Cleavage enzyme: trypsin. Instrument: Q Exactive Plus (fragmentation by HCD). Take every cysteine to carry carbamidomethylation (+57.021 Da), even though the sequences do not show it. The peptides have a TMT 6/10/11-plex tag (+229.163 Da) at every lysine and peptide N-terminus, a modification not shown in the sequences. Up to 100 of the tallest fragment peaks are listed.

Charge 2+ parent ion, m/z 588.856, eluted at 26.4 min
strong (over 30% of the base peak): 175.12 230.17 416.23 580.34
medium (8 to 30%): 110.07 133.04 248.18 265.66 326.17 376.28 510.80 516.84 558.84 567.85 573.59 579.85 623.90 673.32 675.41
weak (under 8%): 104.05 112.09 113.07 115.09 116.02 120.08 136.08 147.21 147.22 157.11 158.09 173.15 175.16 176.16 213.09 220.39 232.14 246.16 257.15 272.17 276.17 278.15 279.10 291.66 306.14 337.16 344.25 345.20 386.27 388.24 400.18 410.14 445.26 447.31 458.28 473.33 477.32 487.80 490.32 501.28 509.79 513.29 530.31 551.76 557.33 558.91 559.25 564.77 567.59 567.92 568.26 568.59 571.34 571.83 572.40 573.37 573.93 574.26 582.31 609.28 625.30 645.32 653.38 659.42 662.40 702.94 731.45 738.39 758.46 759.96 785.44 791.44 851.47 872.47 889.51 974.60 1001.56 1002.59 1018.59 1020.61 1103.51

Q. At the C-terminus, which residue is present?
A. Arginine (R)

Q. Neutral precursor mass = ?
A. 1175.697 Da, the result of (m/z minus 1.00728) times 2.

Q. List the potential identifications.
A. {"REFLNLR": "95%"}

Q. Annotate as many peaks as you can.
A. 112.09 (R-NH3 immonium) | 120.08 (F immonium) | 157.11 (y1-H2O) | 158.09 (y1-NH3) | 175.12 (y1) | 230.17 (cleaved tag) | 388.24 (b4++) | 445.26 (b5++) | 579.85 (precursor-H2O++) | 580.34 (precursor-NH3++) | 662.40 (y5) | 791.44 (y6) | 872.47 (b5-NH3) | 889.51 (b5) | 974.60 (a6) | 1002.59 (b6)

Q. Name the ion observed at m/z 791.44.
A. Identity of m/z 791.44: y6 - the last 6 residues (EFLNLR), charge 1+.